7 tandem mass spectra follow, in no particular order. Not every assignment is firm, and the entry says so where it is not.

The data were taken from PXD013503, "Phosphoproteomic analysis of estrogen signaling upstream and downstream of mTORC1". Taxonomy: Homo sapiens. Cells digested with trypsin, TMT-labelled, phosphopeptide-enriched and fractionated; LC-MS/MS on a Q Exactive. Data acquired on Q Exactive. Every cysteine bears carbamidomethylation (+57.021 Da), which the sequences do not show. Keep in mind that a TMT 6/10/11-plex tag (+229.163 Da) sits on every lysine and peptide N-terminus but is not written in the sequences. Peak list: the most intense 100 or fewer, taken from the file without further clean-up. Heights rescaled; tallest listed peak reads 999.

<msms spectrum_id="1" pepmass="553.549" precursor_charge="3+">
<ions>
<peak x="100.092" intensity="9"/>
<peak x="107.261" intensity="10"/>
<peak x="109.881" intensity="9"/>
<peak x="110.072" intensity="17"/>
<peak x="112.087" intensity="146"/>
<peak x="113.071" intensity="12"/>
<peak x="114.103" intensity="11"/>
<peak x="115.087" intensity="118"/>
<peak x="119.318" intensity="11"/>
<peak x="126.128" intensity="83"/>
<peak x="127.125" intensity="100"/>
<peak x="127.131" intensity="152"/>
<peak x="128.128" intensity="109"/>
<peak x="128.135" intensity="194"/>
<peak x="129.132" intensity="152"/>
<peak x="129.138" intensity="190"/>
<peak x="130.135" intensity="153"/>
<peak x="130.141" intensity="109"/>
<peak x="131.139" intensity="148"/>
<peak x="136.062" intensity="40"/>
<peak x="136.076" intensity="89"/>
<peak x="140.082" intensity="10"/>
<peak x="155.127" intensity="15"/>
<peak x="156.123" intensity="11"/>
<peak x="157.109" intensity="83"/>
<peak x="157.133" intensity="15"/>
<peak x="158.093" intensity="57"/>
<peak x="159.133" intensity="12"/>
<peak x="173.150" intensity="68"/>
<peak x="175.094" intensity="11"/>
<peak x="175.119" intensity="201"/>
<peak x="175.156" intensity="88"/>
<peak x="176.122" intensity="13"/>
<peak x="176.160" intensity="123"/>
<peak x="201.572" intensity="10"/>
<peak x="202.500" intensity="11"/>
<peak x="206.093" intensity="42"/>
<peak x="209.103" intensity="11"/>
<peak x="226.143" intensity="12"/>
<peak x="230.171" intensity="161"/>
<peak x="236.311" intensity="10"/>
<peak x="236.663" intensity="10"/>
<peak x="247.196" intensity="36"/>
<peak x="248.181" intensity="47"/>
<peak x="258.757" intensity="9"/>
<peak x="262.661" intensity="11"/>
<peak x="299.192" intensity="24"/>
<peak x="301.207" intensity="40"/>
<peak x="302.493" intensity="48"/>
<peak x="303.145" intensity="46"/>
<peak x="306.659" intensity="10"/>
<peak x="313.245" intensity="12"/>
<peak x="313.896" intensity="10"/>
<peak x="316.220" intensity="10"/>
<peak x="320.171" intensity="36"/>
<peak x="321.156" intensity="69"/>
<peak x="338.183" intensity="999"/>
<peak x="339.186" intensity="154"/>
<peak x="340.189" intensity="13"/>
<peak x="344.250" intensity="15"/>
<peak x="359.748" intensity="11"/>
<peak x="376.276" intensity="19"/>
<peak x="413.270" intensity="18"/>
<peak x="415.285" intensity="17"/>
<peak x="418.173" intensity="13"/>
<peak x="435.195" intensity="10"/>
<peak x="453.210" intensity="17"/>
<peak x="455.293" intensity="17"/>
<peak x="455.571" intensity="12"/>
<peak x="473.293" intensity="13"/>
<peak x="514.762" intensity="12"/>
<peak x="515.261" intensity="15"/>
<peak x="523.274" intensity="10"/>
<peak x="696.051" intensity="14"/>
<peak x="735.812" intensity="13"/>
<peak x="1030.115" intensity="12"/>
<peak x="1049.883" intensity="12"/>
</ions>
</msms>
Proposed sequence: S[Phospho]RS[Phospho]YS[Phospho]RDYR (tentative, 50%); or S[Phospho]RSY[Phospho]S[Phospho]RDYR (speculative, 20%); or S[Phospho]RS[Phospho]Y[Phospho]SRDYR (speculative, 20%); or SRS[Phospho]Y[Phospho]S[Phospho]RDYR (speculative, 5%)
Too few site-determining ions to place the modification firmly.
Organism: Homo sapiens
Identified fragments (top candidate):
- y1, 175.119
- y2, 338.183
- y3, 453.210
- y1-H2O, 157.109
- y1-NH3, 158.093
- y2-H2O, 320.171
- y2-NH3, 321.156
- y3-H2O, 435.195
- b2-H3PO4, 455.293
- imm. R-NH3, 112.087
- imm. Y, 136.076
- intact tag, 230.171
- reporter ion, 126.128
- reporter ion, 127.125
- reporter ion, 127.131
- reporter ion, 128.128
- reporter ion, 128.135
- reporter ion, 129.132
- reporter ion, 129.138
- reporter ion, 130.135
- reporter ion, 130.141
- reporter ion, 131.139
- y1 iso1, 176.122
- y2 iso1, 339.186
- y2 iso2, 340.189

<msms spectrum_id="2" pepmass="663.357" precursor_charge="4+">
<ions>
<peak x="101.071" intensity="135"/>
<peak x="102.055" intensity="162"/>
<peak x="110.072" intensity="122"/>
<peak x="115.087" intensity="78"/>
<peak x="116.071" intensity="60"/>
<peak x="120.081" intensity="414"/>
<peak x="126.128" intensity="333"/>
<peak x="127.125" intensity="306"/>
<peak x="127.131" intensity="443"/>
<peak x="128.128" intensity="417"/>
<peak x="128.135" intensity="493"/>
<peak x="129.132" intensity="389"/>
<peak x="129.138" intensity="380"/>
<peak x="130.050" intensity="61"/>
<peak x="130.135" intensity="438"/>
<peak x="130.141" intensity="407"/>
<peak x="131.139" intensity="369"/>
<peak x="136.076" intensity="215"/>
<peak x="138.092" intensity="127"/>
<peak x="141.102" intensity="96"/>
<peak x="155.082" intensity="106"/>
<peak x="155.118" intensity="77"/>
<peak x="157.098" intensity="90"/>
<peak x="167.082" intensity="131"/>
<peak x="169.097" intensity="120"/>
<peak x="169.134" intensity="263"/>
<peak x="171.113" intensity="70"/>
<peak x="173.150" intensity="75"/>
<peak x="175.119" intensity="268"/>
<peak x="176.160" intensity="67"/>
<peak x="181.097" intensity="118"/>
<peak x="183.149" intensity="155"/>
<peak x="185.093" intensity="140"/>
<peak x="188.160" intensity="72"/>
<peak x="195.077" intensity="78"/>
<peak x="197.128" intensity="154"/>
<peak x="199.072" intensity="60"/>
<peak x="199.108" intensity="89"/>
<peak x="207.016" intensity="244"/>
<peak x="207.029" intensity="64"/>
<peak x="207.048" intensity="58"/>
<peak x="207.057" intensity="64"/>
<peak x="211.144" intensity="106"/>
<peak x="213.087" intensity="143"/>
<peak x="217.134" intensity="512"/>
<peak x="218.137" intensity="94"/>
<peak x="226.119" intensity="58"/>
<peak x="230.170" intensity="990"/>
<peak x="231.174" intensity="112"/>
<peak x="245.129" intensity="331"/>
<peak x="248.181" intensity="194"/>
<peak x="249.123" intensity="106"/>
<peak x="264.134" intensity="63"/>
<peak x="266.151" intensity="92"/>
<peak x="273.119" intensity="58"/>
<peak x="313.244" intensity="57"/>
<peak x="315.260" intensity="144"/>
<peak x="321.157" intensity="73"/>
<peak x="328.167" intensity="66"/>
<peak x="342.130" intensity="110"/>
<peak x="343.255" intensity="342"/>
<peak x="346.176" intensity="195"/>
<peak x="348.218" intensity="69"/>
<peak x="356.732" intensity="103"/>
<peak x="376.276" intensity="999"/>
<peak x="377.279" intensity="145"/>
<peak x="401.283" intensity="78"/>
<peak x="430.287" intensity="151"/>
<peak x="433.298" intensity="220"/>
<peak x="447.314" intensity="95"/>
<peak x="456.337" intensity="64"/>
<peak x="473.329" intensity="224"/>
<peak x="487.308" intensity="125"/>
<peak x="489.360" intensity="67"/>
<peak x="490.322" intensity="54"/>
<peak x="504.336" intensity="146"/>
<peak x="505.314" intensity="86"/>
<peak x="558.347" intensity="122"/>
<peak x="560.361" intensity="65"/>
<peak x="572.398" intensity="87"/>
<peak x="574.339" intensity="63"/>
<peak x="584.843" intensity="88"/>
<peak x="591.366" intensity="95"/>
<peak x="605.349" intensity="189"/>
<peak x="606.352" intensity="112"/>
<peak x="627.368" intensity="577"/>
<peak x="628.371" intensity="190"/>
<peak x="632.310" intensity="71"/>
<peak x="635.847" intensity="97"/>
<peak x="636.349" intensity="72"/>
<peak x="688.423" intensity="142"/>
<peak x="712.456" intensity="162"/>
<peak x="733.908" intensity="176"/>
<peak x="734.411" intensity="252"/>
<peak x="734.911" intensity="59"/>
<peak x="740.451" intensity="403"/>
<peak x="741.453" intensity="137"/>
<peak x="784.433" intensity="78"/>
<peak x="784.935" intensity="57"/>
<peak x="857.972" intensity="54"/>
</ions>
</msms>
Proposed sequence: unassigned

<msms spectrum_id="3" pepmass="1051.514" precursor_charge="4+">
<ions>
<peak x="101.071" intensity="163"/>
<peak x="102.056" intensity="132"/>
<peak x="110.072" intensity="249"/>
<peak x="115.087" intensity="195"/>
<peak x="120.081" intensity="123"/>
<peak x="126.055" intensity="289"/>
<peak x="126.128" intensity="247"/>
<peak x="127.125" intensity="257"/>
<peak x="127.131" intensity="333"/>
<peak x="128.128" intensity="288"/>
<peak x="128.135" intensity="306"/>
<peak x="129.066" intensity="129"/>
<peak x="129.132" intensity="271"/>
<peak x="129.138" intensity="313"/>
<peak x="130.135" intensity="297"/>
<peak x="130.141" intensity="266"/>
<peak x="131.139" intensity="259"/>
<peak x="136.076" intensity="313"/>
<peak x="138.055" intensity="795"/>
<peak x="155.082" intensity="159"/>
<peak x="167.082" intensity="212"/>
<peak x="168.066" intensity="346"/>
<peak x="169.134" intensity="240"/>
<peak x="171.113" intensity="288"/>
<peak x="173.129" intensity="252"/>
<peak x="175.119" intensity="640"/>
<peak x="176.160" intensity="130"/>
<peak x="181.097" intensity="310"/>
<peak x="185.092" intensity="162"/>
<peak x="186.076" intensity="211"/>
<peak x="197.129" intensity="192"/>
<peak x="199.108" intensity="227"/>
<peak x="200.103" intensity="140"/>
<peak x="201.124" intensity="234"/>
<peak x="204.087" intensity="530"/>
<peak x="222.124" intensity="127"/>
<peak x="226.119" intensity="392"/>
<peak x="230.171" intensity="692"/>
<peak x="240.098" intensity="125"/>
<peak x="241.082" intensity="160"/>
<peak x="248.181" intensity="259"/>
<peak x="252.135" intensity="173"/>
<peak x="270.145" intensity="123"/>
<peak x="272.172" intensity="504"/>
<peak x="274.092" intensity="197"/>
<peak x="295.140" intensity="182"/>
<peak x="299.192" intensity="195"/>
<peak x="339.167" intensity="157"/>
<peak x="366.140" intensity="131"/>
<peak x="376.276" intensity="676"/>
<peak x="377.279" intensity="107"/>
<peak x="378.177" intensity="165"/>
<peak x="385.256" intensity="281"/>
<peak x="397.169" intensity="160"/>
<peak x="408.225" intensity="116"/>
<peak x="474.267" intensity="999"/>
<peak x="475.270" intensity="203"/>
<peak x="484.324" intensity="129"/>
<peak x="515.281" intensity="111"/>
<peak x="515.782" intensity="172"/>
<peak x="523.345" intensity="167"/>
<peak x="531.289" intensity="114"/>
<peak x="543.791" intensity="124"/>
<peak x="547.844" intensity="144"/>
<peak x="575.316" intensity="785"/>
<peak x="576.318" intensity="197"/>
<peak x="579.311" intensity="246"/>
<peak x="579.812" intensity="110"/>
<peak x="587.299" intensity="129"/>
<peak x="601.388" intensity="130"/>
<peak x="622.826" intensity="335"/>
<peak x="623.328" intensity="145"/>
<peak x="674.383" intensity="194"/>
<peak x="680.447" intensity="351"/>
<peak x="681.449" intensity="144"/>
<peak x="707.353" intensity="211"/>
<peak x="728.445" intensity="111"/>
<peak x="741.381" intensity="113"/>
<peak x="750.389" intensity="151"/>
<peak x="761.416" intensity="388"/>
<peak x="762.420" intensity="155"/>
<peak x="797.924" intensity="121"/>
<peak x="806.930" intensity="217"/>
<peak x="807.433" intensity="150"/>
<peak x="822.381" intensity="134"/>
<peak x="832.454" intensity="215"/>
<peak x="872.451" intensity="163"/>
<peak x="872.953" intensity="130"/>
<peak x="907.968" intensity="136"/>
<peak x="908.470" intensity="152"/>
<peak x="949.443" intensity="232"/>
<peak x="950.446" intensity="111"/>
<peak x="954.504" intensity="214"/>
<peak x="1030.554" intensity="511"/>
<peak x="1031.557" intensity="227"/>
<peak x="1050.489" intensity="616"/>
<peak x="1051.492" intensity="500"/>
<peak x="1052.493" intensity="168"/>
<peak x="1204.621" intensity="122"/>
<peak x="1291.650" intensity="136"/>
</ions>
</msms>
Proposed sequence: no confident match

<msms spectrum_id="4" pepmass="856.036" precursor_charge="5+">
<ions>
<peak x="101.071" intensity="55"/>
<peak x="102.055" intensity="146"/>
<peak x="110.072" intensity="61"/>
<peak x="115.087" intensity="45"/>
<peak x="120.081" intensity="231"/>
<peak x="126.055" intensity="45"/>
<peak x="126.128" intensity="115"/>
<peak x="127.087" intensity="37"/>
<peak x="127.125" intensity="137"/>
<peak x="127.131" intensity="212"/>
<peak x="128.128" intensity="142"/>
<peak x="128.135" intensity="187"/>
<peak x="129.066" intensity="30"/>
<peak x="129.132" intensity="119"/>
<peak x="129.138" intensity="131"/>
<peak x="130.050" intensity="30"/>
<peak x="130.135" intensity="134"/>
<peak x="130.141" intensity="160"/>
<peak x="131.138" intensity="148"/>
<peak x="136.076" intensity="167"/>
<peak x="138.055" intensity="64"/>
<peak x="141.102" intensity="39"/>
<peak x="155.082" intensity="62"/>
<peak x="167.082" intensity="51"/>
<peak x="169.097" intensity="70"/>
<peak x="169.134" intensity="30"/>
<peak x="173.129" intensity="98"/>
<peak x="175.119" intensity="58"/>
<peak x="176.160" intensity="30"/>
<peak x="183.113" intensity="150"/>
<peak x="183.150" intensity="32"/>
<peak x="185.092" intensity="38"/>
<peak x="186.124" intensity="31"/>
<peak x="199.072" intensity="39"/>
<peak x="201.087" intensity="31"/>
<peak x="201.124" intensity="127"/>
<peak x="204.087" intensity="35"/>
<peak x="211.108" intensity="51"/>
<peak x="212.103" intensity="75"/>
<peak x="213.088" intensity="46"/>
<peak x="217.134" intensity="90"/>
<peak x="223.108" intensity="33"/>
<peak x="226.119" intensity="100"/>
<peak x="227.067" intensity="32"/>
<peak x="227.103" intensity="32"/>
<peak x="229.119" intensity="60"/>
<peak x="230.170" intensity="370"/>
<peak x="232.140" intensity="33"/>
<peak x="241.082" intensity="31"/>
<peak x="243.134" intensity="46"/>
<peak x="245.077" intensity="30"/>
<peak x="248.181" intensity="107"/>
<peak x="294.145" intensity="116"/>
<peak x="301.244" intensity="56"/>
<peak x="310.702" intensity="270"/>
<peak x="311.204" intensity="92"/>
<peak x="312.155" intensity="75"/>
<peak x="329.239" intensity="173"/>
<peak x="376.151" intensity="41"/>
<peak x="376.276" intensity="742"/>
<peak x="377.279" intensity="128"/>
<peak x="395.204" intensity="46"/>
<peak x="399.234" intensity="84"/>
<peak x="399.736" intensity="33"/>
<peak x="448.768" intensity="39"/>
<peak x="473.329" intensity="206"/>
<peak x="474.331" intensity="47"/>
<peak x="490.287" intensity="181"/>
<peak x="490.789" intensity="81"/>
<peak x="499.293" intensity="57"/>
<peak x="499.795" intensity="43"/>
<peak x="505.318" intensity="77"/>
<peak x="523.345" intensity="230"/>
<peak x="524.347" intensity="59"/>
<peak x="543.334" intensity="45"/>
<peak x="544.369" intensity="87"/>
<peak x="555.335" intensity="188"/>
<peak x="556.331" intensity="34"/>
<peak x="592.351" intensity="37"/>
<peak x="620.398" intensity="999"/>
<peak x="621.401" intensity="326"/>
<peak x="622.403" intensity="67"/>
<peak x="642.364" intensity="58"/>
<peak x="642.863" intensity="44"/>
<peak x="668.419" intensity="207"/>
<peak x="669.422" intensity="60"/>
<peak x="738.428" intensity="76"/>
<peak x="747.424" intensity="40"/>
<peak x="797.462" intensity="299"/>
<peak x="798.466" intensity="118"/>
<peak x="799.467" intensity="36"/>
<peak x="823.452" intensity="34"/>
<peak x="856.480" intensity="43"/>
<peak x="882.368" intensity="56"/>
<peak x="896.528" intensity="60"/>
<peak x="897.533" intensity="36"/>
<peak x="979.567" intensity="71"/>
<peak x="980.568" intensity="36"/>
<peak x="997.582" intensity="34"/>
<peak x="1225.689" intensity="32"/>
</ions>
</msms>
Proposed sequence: no peptide assigned

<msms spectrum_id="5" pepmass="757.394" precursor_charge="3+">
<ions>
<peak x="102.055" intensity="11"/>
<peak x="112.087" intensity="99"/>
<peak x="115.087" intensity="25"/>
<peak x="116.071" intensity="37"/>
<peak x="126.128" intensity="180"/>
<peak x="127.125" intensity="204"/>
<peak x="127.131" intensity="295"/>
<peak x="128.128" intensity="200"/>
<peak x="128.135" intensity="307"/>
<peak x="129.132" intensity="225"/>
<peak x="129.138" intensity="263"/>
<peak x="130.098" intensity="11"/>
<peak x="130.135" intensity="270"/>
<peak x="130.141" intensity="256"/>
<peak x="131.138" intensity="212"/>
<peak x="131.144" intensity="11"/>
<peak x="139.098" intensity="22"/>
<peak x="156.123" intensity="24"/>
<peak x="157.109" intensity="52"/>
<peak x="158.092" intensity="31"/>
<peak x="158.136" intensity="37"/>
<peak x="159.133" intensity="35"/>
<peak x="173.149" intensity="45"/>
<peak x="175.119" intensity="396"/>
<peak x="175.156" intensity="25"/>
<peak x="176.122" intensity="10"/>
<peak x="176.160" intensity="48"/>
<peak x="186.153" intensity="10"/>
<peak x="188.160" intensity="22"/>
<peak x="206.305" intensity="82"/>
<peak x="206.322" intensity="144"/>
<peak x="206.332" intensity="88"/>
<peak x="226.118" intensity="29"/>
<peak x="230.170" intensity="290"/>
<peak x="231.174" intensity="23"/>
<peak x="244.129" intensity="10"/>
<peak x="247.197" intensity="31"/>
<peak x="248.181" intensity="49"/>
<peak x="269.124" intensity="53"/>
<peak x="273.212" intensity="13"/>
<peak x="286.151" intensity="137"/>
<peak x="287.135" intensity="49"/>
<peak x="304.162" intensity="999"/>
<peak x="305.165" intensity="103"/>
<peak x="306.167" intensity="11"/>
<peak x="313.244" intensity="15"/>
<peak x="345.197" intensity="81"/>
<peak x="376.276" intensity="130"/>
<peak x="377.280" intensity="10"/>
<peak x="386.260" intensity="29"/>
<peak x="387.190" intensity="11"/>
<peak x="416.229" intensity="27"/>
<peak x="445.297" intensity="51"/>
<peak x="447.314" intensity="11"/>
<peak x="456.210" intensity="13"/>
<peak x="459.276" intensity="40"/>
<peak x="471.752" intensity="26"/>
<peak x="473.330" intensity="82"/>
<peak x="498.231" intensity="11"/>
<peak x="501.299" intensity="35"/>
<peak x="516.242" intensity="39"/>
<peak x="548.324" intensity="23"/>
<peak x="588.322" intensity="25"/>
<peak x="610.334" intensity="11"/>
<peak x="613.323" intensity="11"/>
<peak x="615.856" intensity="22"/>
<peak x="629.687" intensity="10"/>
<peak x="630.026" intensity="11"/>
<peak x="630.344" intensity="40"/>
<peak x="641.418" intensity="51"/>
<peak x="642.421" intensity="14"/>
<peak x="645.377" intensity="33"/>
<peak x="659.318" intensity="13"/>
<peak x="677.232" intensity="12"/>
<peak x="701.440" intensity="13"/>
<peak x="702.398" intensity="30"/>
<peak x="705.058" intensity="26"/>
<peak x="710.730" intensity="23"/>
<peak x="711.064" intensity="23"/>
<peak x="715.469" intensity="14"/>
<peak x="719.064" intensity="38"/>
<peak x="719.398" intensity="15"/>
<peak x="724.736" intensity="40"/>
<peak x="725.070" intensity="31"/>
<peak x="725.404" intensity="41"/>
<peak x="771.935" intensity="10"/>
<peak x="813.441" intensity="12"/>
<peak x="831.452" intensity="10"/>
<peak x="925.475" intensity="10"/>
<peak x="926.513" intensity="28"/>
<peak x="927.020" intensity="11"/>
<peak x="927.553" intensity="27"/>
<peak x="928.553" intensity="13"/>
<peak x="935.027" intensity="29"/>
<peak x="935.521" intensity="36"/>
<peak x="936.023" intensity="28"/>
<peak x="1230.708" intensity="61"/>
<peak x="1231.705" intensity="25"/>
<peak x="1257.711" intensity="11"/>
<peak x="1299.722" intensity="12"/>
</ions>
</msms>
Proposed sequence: DRESRS[Phospho]PFLKPDER (good, 95%)
Formula: C89[13C]8H159N26[15N]2O32P
Organism: Homo sapiens
Identified fragments:
- y1, 175.119
- y2, 304.162
- y4, 516.242
- y8, 1230.708
- y8++, 615.856
- b1, 345.197
- b2, 501.299
- b3, 630.344
- y1-H2O, 157.109
- y1-NH3, 158.092
- y2-H2O, 286.151
- y2-NH3, 287.135
- y4-H2O, 498.231
- y11-H3PO4++, 771.935
- b6-H3PO4++, 471.752
- b12-H3PO4++, 935.027
- precursor-H3PO4+++, 724.736
- int PFLK, 715.469
- int PFLKPD, 927.553
- imm. E, 102.055
- imm. R-NH3, 112.087
- intact tag, 230.170
- reporter ion, 126.128
- reporter ion, 127.125
- reporter ion, 127.131
- reporter ion, 128.128
- reporter ion, 128.135
- reporter ion, 129.132
- reporter ion, 129.138
- reporter ion, 130.135
- reporter ion, 130.141
- reporter ion, 131.138
- reporter ion, 131.144
- y1 iso1, 176.122
- intact tag iso1, 231.174
- y2 iso1, 305.165
- y2 iso2, 306.167
- precursor-H3PO4+++ iso1, 725.070
- precursor-H3PO4+++ iso2, 725.404
- int PFLKPD iso1, 928.553
- b12-H3PO4++ iso1, 935.521
- b12-H3PO4++ iso2, 936.023
- y8 iso1, 1231.705

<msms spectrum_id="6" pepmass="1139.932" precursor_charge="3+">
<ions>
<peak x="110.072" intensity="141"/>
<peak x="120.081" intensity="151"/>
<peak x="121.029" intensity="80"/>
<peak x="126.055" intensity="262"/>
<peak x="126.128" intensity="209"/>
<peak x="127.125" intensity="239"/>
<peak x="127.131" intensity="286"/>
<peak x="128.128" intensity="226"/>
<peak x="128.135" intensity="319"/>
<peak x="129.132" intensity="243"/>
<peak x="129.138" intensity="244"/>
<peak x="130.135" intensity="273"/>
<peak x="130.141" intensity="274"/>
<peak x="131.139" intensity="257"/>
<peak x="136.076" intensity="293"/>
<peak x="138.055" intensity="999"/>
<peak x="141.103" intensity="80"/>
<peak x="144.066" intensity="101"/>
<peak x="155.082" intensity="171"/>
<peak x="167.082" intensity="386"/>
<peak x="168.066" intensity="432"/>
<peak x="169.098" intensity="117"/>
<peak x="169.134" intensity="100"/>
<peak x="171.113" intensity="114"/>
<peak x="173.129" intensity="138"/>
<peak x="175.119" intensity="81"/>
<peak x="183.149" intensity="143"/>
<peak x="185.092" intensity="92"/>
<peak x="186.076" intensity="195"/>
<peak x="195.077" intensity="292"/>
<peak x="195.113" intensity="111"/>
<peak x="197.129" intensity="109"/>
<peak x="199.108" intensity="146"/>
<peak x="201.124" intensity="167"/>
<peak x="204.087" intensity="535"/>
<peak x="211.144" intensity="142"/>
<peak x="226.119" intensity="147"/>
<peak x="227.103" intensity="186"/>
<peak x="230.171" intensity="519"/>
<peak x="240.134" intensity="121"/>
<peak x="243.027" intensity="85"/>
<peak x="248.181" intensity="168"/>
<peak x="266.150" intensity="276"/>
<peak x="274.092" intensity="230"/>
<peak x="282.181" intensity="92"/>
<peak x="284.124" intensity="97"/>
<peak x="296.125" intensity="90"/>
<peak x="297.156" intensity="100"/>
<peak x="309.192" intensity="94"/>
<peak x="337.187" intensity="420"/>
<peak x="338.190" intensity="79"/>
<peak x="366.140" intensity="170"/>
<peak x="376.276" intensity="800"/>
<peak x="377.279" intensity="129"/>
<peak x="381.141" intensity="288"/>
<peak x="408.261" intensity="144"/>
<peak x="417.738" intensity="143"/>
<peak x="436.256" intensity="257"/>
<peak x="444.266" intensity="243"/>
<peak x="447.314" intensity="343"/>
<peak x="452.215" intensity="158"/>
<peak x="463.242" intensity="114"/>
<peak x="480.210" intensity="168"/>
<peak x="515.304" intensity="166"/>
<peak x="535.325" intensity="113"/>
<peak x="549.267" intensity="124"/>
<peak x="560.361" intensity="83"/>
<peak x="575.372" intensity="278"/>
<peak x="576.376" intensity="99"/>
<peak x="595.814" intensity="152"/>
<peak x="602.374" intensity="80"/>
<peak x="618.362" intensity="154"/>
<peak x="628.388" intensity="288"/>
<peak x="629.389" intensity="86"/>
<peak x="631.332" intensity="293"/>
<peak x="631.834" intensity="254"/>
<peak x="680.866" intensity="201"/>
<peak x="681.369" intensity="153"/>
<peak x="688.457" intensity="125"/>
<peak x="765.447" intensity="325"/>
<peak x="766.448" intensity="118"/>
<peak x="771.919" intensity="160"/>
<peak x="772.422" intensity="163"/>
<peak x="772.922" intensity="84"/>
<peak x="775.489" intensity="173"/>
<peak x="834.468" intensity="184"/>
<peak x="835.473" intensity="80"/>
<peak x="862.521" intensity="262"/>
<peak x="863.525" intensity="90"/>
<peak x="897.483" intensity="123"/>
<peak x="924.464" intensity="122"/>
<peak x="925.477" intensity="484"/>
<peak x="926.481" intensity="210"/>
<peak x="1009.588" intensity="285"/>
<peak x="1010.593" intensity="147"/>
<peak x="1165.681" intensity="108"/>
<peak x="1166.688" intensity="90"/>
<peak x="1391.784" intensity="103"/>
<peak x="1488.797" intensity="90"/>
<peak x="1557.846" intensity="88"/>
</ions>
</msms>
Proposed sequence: not identified

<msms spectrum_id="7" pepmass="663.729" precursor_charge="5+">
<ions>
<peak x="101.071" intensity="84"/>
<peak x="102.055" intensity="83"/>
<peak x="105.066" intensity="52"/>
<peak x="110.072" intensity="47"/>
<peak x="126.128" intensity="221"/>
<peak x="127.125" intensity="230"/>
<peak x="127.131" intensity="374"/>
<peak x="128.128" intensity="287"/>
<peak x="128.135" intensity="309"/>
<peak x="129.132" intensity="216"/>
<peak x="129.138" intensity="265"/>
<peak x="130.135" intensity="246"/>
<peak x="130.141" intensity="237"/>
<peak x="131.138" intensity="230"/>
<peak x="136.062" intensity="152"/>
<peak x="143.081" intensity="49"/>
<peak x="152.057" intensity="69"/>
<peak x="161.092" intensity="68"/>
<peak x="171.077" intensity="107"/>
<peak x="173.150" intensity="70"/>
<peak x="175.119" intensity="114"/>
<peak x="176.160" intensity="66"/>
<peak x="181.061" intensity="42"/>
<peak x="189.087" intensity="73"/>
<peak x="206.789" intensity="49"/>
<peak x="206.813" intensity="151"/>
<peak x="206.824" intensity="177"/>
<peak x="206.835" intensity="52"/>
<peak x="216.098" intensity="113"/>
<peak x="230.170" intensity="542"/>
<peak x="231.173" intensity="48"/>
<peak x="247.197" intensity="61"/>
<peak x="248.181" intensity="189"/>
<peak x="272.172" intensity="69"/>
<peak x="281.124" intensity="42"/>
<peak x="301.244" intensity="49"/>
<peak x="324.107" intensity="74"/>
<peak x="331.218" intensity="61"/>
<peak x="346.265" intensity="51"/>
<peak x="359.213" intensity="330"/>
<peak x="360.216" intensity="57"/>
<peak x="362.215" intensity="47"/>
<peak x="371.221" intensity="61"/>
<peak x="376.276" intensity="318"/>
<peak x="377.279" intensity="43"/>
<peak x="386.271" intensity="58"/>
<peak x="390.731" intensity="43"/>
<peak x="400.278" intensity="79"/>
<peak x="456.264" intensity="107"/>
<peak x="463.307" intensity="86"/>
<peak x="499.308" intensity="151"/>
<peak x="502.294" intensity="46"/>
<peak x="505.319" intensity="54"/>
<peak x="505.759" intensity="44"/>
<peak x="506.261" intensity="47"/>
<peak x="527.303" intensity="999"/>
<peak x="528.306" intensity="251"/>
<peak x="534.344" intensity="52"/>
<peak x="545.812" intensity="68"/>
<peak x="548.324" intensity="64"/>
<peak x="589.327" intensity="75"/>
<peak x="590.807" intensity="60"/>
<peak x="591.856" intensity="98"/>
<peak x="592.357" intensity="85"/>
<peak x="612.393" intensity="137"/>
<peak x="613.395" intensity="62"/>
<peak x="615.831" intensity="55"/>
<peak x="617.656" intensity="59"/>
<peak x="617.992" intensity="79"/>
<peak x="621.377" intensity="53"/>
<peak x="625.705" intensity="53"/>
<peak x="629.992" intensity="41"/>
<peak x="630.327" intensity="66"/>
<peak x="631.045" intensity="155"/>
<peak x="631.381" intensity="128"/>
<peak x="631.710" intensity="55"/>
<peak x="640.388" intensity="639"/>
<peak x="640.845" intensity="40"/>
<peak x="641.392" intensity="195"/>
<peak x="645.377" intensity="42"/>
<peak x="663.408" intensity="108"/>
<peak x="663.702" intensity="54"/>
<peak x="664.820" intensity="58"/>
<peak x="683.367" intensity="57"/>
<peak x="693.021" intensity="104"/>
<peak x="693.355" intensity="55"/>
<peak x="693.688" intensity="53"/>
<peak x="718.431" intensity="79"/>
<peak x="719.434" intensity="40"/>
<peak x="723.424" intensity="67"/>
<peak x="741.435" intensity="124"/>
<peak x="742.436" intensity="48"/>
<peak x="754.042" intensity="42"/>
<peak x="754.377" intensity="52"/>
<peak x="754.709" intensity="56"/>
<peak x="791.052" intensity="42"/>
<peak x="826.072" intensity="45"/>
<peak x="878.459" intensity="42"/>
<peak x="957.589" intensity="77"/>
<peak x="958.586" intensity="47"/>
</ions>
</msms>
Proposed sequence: no reliable match